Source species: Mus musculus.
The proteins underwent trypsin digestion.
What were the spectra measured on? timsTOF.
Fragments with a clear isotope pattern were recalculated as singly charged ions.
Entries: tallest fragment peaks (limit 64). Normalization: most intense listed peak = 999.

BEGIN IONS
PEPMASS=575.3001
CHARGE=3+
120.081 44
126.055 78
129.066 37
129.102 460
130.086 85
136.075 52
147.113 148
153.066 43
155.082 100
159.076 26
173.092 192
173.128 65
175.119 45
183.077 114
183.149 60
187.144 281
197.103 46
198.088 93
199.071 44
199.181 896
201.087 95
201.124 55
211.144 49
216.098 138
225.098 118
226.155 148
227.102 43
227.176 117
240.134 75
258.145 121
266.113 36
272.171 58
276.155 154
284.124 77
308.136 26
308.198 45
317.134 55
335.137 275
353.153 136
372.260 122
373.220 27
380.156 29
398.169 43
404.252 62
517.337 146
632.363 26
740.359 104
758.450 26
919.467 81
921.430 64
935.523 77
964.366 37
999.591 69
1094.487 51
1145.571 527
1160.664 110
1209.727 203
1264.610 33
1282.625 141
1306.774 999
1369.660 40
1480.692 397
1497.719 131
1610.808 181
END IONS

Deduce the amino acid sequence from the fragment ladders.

With m/z 575.3001 and charge 3+, the precursor has a neutral mass of 1722.878 Da.

y series, read from the C-terminus, beginning at water plus a proton (19.018):
y1 147.113: +128.095 = K
y2 276.155: +129.042 = E
y3 404.252: +128.097 = K
y4 517.337: +113.085 = L/I
y5 632.363: +115.026 = D
y(n) 919.467: +287.104 = an unread stretch
y(n) 1145.571: +226.104 = a gap (could be E + P, in either order)
y(n) 1282.625: +137.054 = H
y(n) 1369.660: +87.035 = S
y(n) 1497.719: +128.059 = Q
y(n) 1610.808: +113.089 = L/I
Last y ion to MH+: 113.08 = L/I

What the steps support is LLQSH<gap 226.104><gap 287.104>DLKEK; they leave the rest open. Each L may be isoleucine.

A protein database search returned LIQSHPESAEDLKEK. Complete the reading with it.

PE weighs 226.095, for the gap of 226.104.
SAE weighs 287.112, for the gap of 287.104.
The peptide's calculated mass is 1722.879 Da.

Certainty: 99%
Fragment ions:
- y1-H2O, 129.102
- y1-NH3, 130.086
- y1, 147.113
- internal SA, 159.076
- internal AE-CO, 173.092
- internal AE-H2O, 183.077
- internal SH-CO, 197.103
- internal QS-H2O, 198.088
- a2, 199.181
- internal AE, 201.087
- internal QS, 216.098
- internal SH, 225.098
- internal PE, 227.102
- b2, 227.176
- y2-H2O, 258.145
- y2, 276.155
- y3, 404.252
- y4, 517.337
- y5, 632.363
- y13-H2O^2, 740.359
- y8, 919.467
- y10, 1145.571
- y11-H2O, 1264.610
- y11, 1282.625
- y12, 1369.660
- y13-NH3, 1480.692
- y13, 1497.719
- y14, 1610.808